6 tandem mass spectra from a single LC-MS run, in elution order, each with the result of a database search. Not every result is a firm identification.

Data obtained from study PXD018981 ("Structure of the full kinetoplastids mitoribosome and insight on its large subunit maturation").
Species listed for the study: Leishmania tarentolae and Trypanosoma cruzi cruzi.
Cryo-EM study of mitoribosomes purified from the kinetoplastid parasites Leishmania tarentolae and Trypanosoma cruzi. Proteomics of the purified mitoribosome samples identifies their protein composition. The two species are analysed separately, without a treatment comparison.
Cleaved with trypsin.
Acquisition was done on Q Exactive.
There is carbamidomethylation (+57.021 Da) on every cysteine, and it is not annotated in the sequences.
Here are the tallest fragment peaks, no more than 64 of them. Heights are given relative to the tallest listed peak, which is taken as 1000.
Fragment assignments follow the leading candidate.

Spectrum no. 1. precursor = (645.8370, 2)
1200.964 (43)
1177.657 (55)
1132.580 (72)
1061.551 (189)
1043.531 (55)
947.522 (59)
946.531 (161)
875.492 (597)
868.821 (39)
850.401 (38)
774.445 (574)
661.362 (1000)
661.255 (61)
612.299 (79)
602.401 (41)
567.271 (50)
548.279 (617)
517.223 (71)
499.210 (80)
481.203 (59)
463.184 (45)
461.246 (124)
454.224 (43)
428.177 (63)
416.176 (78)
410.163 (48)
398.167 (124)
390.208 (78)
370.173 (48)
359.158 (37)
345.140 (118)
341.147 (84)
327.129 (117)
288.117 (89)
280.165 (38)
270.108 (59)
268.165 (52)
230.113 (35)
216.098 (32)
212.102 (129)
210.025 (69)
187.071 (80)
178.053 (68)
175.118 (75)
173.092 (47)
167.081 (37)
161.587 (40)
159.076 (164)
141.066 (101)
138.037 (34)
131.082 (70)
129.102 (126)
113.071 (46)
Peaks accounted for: y1 +R at 175.118 | y3 +NT at 390.208 | y4 +A at 461.246 | y5 +S at 548.279 | y6 +L at 661.362 | y7 +I at 774.445 | y8 +T at 875.492 | y9 +A at 946.531 | y10 +D at 1061.551 | b2 +GT at 159.076 | b3 +A at 230.113 | b4 +D at 345.140 | b5 +A at 416.176 | b6 +T at 517.223 | b2-H2O at 141.066 | b3-H2O at 212.102 | b4-H2O at 327.129 | b5-H2O at 398.167 | b6-H2O at 499.210 | b7-H2O at 612.299 | a2 at 131.082 | internal-TA at 173.092 | internal-AD at 187.071 | internal-NT at 216.098 | internal-TAD-H2O at 270.108 | internal-TAD at 288.117
Possible sequences: {"GTADATILSANTR": 0.99}
Precursor mass error: +1.5 ppm

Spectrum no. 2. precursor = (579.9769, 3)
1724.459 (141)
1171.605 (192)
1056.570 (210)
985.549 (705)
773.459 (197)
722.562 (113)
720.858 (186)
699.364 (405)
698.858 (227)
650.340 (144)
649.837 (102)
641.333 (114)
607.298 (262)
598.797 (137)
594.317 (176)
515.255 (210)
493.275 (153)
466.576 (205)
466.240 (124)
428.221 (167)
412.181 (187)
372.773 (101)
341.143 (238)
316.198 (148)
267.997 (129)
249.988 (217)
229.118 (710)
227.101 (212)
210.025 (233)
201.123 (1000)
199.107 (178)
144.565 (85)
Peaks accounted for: y5 2+ at 316.198 | y7 +AA at 773.459 | y9 +PD at 985.549 | y9 2+ at 493.275 | y10 +A at 1056.570 | y12 2+ +EN at 650.340 | y13 2+ +P at 698.858 | y13 3+ at 466.240 | b2 +DL at 229.118 | y12-H2O 2+ at 641.333 | a2 at 201.123 | internal-PE-CO at 199.107 | internal-PE at 227.101 | internal-PEN at 341.143 | internal-PENA at 412.181 | y13 3+ iso1 at 466.576
Possible sequences: {"DLLPENAPDAATQKVR": 0.90}
Precursor mass error: +1.8 ppm

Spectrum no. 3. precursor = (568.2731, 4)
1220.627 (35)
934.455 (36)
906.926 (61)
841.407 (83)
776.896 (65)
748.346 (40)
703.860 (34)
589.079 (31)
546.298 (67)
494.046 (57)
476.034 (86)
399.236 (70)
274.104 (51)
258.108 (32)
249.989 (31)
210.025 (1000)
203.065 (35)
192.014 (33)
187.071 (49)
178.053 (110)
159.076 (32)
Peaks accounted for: y9 at 934.455 | y15 2+ at 841.407 | y16 2+ +M at 906.926
Possible sequences: {"LSDAAMEFTRVDSVDDTGGRK": 0.90}
Precursor mass error: -0.5 ppm

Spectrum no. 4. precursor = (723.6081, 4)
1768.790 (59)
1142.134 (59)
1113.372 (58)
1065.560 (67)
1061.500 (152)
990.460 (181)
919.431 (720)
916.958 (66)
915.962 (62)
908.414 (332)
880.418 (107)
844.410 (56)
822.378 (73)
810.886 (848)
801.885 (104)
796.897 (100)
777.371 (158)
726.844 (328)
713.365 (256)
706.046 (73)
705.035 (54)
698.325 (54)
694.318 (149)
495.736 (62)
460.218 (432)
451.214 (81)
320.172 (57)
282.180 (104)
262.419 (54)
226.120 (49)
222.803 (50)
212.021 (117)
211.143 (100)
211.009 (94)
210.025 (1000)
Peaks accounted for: y6 at 694.318 | y7 +Q at 822.378 | y8 +P at 919.431 | y8 2+ at 460.218 | y9 +A at 990.460 | y9 2+ at 495.736 | y10 +A at 1061.500 | b2 +YR at 320.172 | b3 +M at 451.214 | b6 +PTQ at 777.371 | b7 +M at 908.414 | b11 2+ at 698.325 | b12 2+ +G at 726.844 | b14 2+ +PA at 810.886 | b16 2+ +PI at 915.962 | b14-H2O 2+ at 801.885 | a7 at 880.418 | internal-PI at 211.143 | internal-PQ at 226.120 | internal-API at 282.180
Possible sequences: {"YRMPTQMPKFDGPAPIAAPQNMNSTK": 0.90}
Precursor mass error: +3.6 ppm

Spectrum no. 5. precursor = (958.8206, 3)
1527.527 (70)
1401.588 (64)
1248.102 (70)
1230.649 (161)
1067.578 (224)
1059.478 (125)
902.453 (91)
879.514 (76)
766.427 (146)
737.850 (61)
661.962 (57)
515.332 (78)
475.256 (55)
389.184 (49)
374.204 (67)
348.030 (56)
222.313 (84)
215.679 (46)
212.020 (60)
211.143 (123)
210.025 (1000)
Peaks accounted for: y4 at 515.332 | y6 +NH at 766.427 | y7 +L at 879.514 | y9 +GM at 1067.578 | y10 +Y at 1230.649 | internal-PIYT at 475.256
Possible sequences: {"AVPIYTLKEEDGDNVYGMLNHIVQR": 0.60}

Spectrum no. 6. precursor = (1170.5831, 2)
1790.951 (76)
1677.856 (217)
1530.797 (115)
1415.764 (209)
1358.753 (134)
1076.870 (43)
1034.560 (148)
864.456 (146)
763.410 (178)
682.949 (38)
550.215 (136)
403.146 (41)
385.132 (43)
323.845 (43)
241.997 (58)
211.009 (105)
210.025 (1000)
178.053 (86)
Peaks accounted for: y7 at 763.410 | y8 +T at 864.456 | y10 +GI at 1034.560 | y13 +PNL at 1358.753 | y14 +G at 1415.764 | y15 +D at 1530.797 | y16 +F at 1677.856 | y17 +I at 1790.951 | b4 at 403.146 | b5 +F at 550.215 | b4-H2O at 385.132
Possible sequences: {"DASEFIFDGPNLGITPYGGLTR": 0.90}
Precursor mass error: +3.5 ppm